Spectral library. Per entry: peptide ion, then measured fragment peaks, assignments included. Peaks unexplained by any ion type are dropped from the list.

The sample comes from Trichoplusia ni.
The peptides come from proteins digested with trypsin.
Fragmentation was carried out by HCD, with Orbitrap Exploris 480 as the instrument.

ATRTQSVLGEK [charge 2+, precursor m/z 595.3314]
BEGIN PEAKS
129.102 Th / 78 (y(1)-H2O)
130.086 Th / 63 (y(1)-NH3)
145.097 Th / 4 (a(2))
147.113 Th / 100 (y(1))
155.081 Th / 5 (b(2)-H2O)
171.112 Th / 6 (int LG)
173.092 Th / 4 (b(2))
187.071 Th / 12 (int GE)
230.112 Th / 4 (int TQ)
258.145 Th / 31 (y(2)-H2O)
276.156 Th / 17 (y(2))
300.155 Th / 7 (int LGE)
315.166 Th / 7 (y(3)-H2O)
323.170 Th / 7 (b(6)++)
329.194 Th / 7 (b(3))
333.177 Th / 73 (y(3))
363.698 Th / 9 (b(7)-H2O++)
372.704 Th / 4 (b(7)++)
430.241 Th / 4 (b(4))
446.261 Th / 39 (y(4))
545.327 Th / 4 (y(5))
558.300 Th / 10 (b(5))
586.326 Th / 31 (precursor-H2O++)
617.335 Th / 5 (a(6))
627.322 Th / 8 (b(6)-H2O)
632.360 Th / 9 (y(6))
645.332 Th / 34 (b(6))
716.405 Th / 47 (a(7))
726.389 Th / 5 (b(7)-H2O)
744.400 Th / 79 (b(7))
760.419 Th / 5 (y(7))
829.489 Th / 52 (a(8))
857.483 Th / 69 (b(8))
861.468 Th / 9 (y(8))
886.511 Th / 14 (a(9))
914.507 Th / 67 (b(9))
1000.546 Th / 7 (y(9)-NH3)
1015.553 Th / 45 (a(10))
1025.539 Th / 5 (b(10)-H2O)
1043.548 Th / 77 (b(10))
END PEAKS
Match probability: 99%

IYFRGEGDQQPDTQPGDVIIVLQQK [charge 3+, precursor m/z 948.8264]
BEGIN PEAKS
136.076 Th / 9 (Y immonium)
185.092 Th / 4 (int PD-CO)
213.087 Th / 22 (int PD)
217.081 Th / 3 (int DT)
230.113 Th / 6 (int TQ)
249.159 Th / 13 (a(2))
257.124 Th / 4 (int QQ)
257.161 Th / 4 (y(2)-H2O)
258.145 Th / 5 (y(2)-NH3)
270.108 Th / 18 (int PGD)
275.171 Th / 8 (y(2))
277.155 Th / 7 (b(2))
296.124 Th / 15 (int PDT-H2O)
314.134 Th / 15 (int PDT)
369.177 Th / 17 (int PGDV)
385.220 Th / 7 (y(3)-H2O)
386.202 Th / 8 (y(3)-NH3)
398.167 Th / 3 (int QPGD)
403.230 Th / 8 (y(3))
442.193 Th / 21 (int QPDT)
482.260 Th / 15 (int PGDVI)
516.314 Th / 23 (y(4))
533.750 Th / 5 (b(9)++)
580.324 Th / 6 (b(4))
595.345 Th / 14 (int PGDVII)
597.781 Th / 8 (b(10)++)
605.363 Th / 13 (y(11)++)
615.382 Th / 25 (y(5))
660.388 Th / 4 (y(12)-H2O++)
728.467 Th / 28 (y(6))
754.349 Th / 5 (b(13)++)
766.389 Th / 11 (b(6))
825.958 Th / 5 (y(15)++)
841.550 Th / 20 (y(7))
938.436 Th / 33 (b(8))
940.618 Th / 8 (y(8))
1055.648 Th / 4 (y(9))
1066.496 Th / 27 (b(9))
1112.666 Th / 10 (y(10))
1166.558 Th / 28 (a(10))
1177.533 Th / 5 (b(10)-NH3)
1192.698 Th / 4 (y(11)-NH3)
1194.553 Th / 100 (b(10))
1209.719 Th / 91 (y(11))
1320.754 Th / 6 (y(12)-NH3)
1406.632 Th / 13 (b(12))
1489.670 Th / 3 (b(13)-H2O)
1507.681 Th / 7 (b(13))
1607.745 Th / 8 (a(14))
1635.735 Th / 20 (b(14))
1650.911 Th / 9 (y(15))
END PEAKS
Match probability: 99%